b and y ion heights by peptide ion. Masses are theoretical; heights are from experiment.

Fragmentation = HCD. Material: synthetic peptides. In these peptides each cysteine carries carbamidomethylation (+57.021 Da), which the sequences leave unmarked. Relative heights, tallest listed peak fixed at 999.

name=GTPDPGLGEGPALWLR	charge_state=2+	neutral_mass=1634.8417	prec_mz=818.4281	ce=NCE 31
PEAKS
159.08, 13 b2
175.12, 77 y1
288.20, 50 y2
474.28, 94 y3
556.32, 13 y10(2+)
587.37, 17 y4
633.35, 999 y12(2+)
638.31, 57 b7
690.87, 43 y13(2+)
739.39, 216 y14(2+)
755.46, 100 y6
812.48, 263 y7
941.52, 97 y8
998.54, 539 y9
1111.63, 85 y10
1168.65, 124 y11
1265.70, 328 y12
1380.73, 43 y13
1477.78, 13 y14
$$$$

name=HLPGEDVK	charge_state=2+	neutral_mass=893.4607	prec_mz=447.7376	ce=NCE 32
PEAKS
147.11, 181 y1
246.18, 305 y2
251.15, 720 b2
267.64, 4 b5(2+)
322.67, 14 y6(2+)
361.21, 54 y3
405.22, 7 b4
490.25, 22 y4
534.27, 19 b5
547.27, 62 y5
644.33, 999 y6
649.29, 118 b6
748.36, 25 b7
757.41, 101 y7
$$$$

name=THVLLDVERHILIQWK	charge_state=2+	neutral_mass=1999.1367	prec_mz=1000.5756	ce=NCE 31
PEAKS
147.11, 92 y1
239.11, 332 b2
333.19, 192 y2
338.18, 361 b3
574.33, 160 y4
600.83, 116 b10(2+)
657.37, 165 b11(2+)
687.42, 151 y5
713.91, 570 b12(2+)
770.45, 381 b13(2+)
834.48, 999 b14(2+)
927.52, 140 b15(2+)
1426.82, 112 b12
1539.90, 486 b13
$$$$